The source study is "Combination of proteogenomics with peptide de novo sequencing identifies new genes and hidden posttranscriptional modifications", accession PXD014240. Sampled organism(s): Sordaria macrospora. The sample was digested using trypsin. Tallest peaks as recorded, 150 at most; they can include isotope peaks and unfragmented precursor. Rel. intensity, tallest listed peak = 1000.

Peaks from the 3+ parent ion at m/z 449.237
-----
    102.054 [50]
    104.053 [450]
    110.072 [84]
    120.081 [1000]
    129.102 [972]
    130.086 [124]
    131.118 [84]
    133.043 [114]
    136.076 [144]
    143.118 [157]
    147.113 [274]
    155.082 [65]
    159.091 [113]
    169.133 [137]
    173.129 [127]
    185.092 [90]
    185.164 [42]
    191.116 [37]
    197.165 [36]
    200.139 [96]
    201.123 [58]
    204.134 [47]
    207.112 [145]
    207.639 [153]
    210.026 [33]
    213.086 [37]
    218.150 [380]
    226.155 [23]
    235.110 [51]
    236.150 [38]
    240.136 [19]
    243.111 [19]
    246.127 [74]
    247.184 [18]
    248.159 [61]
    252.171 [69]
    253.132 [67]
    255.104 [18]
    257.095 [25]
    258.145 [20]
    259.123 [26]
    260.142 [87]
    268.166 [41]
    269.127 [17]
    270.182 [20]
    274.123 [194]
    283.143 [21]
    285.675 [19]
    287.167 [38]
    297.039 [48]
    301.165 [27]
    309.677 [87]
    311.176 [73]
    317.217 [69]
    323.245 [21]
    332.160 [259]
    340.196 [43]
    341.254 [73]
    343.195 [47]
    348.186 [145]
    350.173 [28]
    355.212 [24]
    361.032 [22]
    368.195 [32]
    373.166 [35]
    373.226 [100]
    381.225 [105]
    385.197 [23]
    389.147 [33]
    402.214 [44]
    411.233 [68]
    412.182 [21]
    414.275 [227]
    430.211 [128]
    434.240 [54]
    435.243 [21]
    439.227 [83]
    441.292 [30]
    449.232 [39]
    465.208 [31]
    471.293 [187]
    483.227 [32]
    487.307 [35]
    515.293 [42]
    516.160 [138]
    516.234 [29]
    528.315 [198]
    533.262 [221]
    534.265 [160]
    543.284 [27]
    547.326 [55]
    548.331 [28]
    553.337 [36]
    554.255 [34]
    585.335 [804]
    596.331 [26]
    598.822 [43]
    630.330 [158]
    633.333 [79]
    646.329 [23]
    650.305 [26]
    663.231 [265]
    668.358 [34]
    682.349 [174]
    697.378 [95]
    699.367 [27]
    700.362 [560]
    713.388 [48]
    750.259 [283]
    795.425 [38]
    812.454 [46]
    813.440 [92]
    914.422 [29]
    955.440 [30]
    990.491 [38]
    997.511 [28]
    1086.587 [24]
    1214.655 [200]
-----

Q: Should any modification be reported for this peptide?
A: Yes, it is modified: carbamidomethylation on C4 and deamidation on N6.

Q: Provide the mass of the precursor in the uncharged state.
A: 1344.689 Da; that is (m/z − 1.00728) times 3.

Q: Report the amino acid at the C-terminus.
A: It is lysine (K).

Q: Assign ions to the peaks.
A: 104.053 [Imm-M] | 129.102 [y(1)-H2O] | 130.086 [y(1)-NH3] | 133.043 [Imm-C(cam)] | 147.113 [y(1)] | 200.139 [y(2)-H2O] | 201.123 [y(2)-NH3] | 207.639 [y(4) 2+] | 218.150 [y(2)] | 236.150 [y(5) 2+] | 260.142 [b(2)] | 268.166 [PVA internal] | 317.217 [y(3)] | 355.212 [b(3)-H2O] | 373.226 [b(3)] | 389.147 [C[Carbamidomethyl]LN[Deamidated] internal] | 402.214 [KLC[Carbamidomethyl] internal] | 414.275 [y(4)] | 471.293 [y(5)] | 516.234 [b(4)-NH3] | 528.315 [y(6)] | 533.262 [b(4)] | 534.265 [b(4) iso1] | 585.335 [y(7)] | 700.362 [y(8)] | 813.440 [y(9)] | 914.422 [b(9)-H2O] | 1214.655 [y(12)]

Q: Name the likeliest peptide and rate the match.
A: MKLC[Carbamidomethyl]LN[Deamidated]GGGPVAK
P(correct): 0.99

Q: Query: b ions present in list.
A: b2, b3 and b4.

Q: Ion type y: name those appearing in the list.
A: y1, y2, y3, y4, y5, y6, y7, y8, y9 and y12.

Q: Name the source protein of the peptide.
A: AMP-dependent synthetase/ligase domain-containing protein (SMACR_01764, A0A8S9A0U6), residues 434 to 446.